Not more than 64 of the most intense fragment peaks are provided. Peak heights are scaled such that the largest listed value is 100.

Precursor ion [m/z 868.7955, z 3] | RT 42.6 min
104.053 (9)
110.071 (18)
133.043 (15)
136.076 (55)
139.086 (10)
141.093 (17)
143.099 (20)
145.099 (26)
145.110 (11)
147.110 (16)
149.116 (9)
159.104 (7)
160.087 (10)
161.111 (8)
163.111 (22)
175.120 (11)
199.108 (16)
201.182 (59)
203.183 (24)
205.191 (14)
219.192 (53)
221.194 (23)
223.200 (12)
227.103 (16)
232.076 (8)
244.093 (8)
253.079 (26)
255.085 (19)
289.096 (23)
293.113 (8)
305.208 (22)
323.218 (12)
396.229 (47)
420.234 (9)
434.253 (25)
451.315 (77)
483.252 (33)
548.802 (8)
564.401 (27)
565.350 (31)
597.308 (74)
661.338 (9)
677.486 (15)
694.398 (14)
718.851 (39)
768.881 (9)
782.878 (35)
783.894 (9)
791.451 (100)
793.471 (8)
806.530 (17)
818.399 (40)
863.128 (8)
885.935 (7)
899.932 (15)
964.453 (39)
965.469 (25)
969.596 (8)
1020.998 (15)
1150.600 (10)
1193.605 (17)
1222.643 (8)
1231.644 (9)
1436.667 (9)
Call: [+304.2054]-EYRPDLN[+0.9840]QDQAYELLK[+304.2054], probability 0.95
Explained intensity: 34%
Bonds covered: 11 of 15
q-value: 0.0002
Neutral mass: 2603.365 Da
Order taken from the database: Y2-D5, L6-N7
What each peak is: 451.315 is y1; 564.401 is y2; 677.486 is y3; 806.530 is y4; 969.596 is y5; 434.253 is b1; 483.252 is b5++; 1193.605 is b7; 661.338 is b8++; 718.851 is b9++; 782.878 is b10++; 818.399 is b11++; 899.932 is b12++; 964.453 is b13++; 1020.998 is b14++; 863.128 is precursor-NH3+++; 136.076 is Imm-Y

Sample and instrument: The sample originates from Penaeus vannamei. Recorded for this sample: material: hepatopancreas; treatment: white spot syndrome virus infection; time: 12 h post infection. For digestion, trypsin was used. The spectra were recorded on Q Exactive HF.